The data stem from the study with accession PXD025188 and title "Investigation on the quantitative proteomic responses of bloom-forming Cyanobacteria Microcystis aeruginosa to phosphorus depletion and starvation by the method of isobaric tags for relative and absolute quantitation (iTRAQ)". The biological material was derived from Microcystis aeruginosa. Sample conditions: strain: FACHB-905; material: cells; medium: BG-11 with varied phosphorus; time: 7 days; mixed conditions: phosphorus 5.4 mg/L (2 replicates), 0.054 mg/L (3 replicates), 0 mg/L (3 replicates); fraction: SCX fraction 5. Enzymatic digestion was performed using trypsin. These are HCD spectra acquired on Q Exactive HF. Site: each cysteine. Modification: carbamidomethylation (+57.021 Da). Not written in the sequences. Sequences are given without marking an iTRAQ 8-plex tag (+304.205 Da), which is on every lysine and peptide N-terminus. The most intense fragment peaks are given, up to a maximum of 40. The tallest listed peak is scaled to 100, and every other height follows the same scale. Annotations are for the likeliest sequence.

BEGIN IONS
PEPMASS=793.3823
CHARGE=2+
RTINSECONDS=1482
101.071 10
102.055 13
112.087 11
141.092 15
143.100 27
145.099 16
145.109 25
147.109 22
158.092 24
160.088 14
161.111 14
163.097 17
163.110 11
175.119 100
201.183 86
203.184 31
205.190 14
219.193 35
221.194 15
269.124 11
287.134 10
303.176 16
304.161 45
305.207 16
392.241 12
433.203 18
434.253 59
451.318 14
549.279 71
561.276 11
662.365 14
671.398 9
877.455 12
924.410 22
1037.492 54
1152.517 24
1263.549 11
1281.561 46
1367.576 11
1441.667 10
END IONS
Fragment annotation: y1 +R = 175.12; y2 +Q[+0.9840] = 304.16; y3 +E = 433.20; y7 = 924.41; y8 +L = 1037.49; y9 +D = 1152.52; b1 +E = 434.25; b2 +D = 549.28; b3 +L = 662.37; b5 +SQ = 877.46; y1-NH3 = 158.09; y2-NH3 = 287.13; immonium Q = 101.07; immonium E = 102.06; immonium R-NH3 = 112.09
Peptide matches:
#1 EDLSQFQ[+0.9840]EQ[+0.9840]R (fairly confident)
Calculated monoisotopic mass: 1584.7574 Da; Share of listed intensity explained: 49%; Cleavages seen: 7 of 9; From protein: Gas vesicle protein C (gvpC, B0JPL0)